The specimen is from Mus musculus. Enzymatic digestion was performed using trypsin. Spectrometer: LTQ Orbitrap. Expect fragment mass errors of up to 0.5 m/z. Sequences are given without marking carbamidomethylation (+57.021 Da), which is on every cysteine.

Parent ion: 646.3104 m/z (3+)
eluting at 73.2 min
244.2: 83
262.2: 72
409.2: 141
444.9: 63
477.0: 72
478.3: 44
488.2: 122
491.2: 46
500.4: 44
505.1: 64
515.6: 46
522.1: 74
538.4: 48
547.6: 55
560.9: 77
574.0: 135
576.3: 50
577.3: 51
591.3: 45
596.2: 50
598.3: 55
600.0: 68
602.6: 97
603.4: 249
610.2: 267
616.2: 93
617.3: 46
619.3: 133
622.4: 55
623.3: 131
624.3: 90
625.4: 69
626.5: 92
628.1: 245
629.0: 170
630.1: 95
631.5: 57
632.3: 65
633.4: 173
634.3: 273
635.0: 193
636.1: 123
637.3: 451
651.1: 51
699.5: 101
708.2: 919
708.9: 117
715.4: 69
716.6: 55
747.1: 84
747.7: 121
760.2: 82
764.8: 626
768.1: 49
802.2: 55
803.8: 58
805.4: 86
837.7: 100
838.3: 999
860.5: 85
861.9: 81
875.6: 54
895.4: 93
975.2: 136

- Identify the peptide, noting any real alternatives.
  FNFLNPNDPYHAYYR(+6) (high)

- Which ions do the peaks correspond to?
  y13++ 838.3; y11++ 708.2; y12++ 764.8; b3 409.2; y7 975.2; y7++ 488.2; y9++ or b10-H2O++ 602.6; y14++ 895.4; b4 522.1; b4-NH3 505.1; y10++ 651.1

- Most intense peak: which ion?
  The peak at m/z 838.3 comes from y13++, that is, the last 13 residues (FLNPNDPYHAYYR), charge 2+.

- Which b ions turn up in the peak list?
  b3 and b4.